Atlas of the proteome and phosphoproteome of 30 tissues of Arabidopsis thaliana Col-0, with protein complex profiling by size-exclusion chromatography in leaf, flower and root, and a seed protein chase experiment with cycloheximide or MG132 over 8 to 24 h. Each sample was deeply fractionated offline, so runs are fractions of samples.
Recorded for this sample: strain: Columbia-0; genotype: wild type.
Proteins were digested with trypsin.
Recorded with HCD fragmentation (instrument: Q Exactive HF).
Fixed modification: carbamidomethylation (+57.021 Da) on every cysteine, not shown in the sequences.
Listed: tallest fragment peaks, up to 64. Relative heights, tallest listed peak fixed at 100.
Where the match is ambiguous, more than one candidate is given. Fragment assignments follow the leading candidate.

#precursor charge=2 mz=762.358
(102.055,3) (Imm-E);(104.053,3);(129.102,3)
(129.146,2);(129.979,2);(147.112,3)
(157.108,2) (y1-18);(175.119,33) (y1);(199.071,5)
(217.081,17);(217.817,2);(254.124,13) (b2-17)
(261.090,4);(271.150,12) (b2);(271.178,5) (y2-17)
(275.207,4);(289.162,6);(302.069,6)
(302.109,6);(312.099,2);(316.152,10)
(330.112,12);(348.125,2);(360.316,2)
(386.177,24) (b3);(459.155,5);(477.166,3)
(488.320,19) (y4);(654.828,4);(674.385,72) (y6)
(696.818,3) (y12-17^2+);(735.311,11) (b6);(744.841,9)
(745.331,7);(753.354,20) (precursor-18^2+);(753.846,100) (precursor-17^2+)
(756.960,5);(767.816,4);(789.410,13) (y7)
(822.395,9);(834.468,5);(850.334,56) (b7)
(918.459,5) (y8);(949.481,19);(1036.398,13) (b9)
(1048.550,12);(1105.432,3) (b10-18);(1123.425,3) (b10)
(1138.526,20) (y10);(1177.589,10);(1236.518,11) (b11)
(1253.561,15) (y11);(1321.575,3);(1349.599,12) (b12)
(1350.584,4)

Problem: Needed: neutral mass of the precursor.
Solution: First m/z − 1.00728, then × 2: 1522.701 Da.

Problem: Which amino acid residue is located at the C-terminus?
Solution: Arginine, R.

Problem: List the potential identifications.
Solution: NRDGYEDGESILR
ID confidence: confident
Probably mixed in: ESMEVDTSELEKK [z=2] - 147.11 (y1), 217.08 (b2), 275.21 (y2), 348.13 (b3), 477.17 (b4), 949.48 (y8), 1048.55 (y9), 1177.59 (y10)